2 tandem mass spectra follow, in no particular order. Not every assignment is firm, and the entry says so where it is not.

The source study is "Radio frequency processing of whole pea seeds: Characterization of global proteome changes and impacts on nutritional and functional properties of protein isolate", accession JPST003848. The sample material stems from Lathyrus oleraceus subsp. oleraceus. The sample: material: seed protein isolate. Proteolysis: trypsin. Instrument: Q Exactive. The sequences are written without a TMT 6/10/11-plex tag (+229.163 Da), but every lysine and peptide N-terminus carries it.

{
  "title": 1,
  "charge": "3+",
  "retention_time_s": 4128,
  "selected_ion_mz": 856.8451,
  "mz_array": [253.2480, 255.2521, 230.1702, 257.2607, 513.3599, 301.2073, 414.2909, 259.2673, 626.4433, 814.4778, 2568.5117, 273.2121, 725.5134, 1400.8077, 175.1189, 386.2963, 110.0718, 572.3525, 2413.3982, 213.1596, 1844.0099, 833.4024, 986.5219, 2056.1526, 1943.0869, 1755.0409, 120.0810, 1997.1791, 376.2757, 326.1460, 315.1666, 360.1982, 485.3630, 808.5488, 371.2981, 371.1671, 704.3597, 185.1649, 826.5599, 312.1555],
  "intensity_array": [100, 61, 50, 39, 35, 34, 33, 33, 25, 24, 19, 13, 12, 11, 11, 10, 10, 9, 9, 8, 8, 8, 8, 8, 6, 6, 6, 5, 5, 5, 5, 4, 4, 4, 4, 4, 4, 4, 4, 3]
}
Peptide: AIVIVTVNEGKGDLELVGQR
Probability: 75%
Not ruled out: none close
Observed mass: 2567.513 Da
Peak identities: 230.1702 = intact tag; 513.3599 = b3; 301.2073 = b1; 414.2909 = b2; 626.4433 = b4; 814.4778 = y7; 2568.5117 = prec; 273.2121 = a1; 725.5134 = b5; 1400.8077 = y11; 175.1189 = y1; 386.2963 = a2; 572.3525 = y5; 213.1596 = internal-IV; 1844.0099 = y15; 986.5219 = y9; 2056.1526 = y17; 1943.0869 = y16; 1755.0409 = b13; 1997.1791 = b15; 315.1666 = internal-TVN; 360.1982 = y3; 485.3630 = a3; 808.5488 = b6-H2O; 185.1649 = internal-IV-CO; 826.5599 = b6

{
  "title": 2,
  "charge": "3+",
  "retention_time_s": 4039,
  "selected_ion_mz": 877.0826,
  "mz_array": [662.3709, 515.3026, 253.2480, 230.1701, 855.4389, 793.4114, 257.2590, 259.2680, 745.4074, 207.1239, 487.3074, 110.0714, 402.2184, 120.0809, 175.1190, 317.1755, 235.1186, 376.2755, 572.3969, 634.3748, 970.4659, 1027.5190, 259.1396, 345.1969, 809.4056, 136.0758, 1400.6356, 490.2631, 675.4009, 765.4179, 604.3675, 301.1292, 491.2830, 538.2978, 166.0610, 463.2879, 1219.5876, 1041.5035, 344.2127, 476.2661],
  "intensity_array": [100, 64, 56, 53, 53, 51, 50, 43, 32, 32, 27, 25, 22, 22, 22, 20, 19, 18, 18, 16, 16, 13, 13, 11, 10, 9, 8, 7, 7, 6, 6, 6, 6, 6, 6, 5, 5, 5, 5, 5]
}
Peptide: DGIFMPHW[Oxidation]NMNAN[Deamidated]SVMYVTR
Probability: 50%
Not ruled out: DGIFMPHWNM[Oxidation]NAN[Deamidated]SVMYVTR [45%]
Too few site-determining ions to place the modification firmly.
Observed mass: 2628.226 Da
Peak identities for the leading candidate: 662.3709 = b4; 515.3026 = b3; 230.1701 = intact tag; 855.4389 = y7; 793.4114 = b5; 207.1239 = internal-PH-CO; 487.3074 = a3; 110.0714 = imm(H); 402.2184 = b2; 120.0809 = imm(F); 175.1190 = y1; 235.1186 = internal-PH; 634.3748 = a4; 970.4659 = y8; 1027.5190 = b7; 259.1396 = y2-NH3; 345.1969 = b1; 136.0758 = imm(Y); 1400.6356 = y12; 765.4179 = a5; 538.2978 = y4; 1041.5035 = y9